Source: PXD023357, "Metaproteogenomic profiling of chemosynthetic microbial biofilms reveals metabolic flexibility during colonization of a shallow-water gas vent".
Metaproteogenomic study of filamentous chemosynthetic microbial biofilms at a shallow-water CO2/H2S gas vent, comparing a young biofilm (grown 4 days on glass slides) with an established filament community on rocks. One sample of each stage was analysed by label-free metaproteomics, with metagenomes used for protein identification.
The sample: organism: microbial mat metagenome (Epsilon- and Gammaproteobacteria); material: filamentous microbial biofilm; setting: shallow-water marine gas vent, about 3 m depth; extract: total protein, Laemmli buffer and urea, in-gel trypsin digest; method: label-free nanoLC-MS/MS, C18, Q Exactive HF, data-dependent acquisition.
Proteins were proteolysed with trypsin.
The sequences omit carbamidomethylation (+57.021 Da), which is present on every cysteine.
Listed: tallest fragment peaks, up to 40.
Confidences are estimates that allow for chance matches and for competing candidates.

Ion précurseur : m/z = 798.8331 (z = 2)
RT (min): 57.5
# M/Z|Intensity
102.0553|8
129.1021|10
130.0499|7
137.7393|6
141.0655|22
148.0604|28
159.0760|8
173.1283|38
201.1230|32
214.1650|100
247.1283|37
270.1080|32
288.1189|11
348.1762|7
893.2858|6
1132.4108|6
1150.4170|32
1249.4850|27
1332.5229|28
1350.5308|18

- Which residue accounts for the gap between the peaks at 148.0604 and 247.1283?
  The interval measures 99.0679 and matches valine (V), residue mass 99.0684.

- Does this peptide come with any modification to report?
  No, none.

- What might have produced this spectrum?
  GTEMDDEDKEVTVE
ID confidence: 0.99

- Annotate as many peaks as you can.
  int. VT-CO 173.1283, y2 247.1283, int. VT 201.1230, b10 1150.4170, b3-H2O 270.1080, b12-H2O 1332.5229, y1 148.0604, b11 1249.4850, b2-H2O 141.0655, b12 1350.5308, b3 288.1189, b2 159.0760, imm(E) 102.0553, y3 348.1762, y1-H2O 130.0499, b10-H2O 1132.4108, b8 893.2858

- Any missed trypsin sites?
  1 in total, after K9.

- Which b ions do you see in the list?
  b2, b3, b8, b10, b11 and b12.

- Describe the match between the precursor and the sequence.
  Calc. m/z 798.8327, error +0.5 ppm.

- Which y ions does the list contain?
  y1, y2 and y3.